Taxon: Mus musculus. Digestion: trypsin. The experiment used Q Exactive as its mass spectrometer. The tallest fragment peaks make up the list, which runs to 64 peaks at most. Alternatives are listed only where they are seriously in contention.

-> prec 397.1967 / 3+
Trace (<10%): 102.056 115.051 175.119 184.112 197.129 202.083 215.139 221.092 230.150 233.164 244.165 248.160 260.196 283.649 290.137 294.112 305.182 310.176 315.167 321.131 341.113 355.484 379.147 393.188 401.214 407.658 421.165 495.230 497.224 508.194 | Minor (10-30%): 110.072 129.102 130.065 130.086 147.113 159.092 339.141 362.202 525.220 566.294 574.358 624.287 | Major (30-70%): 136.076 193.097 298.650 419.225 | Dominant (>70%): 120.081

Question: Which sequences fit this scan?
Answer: SNHWVFGGGTK
Assignment confidence: confident

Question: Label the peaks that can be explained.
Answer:
110.072,H immonium
115.051,internal-GG
120.081,F immonium
129.102,y1-H2O+
130.086,y1-NH3+
147.113,y1+
159.092,W immonium
202.083,b2+
230.150,y2-H2O+
248.160,y2+
283.649,y6++
305.182,y3+
321.131,b3-H2O+
339.141,b3+
362.202,y4+
401.214,y5-H2O+
419.225,y5+
497.224,a4+
508.194,b4-NH3+
525.220,b4+
566.294,y6+
624.287,b5+